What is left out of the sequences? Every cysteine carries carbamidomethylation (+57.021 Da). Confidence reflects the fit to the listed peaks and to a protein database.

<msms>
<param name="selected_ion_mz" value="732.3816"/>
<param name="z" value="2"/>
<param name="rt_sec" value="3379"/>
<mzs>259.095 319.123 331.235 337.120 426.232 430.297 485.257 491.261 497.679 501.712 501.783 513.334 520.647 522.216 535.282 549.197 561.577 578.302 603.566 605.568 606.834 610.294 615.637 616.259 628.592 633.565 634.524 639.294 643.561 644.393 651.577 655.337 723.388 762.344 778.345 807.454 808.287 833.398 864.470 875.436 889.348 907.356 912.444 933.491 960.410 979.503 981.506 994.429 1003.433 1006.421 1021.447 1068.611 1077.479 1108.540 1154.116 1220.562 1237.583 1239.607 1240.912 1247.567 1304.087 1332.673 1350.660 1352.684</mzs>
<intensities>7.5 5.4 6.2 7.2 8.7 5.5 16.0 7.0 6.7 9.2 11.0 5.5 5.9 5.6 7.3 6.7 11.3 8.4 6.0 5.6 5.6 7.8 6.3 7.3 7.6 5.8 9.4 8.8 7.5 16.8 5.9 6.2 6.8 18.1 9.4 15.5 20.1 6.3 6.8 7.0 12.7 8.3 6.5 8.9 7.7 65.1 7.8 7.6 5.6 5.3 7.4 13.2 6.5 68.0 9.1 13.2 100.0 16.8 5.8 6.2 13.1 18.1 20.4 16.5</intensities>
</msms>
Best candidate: IIEEN[Deamidated]GYDVVLAK
Confidence: 0.99
Runners-up: none in contention
Modifications: deamidation on N5
Molecular formula: C66H106N14O23
Calculated monoisotopic mass: 1462.7555 Da
Explained intensity: 47%
Cleavages seen: 9 of 12
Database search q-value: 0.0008
Precursor neutral mass: 1462.749 Da
Stretches of unproven order: D8-V9, L11-K13
Peaks accounted for:
331.235 y3
430.297 y4
485.257 b4
610.294 y11-H2O++
639.294 b6-H2O
644.393 y6
807.454 y7
864.470 y8
979.503 y9
1108.540 y10
1220.562 y11-NH3
1237.583 y11
1332.673 y12-H2O
1350.660 y12

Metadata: The protein sample was treated with trypsin for digestion. The experiment used timsTOF Pro as its mass spectrometer.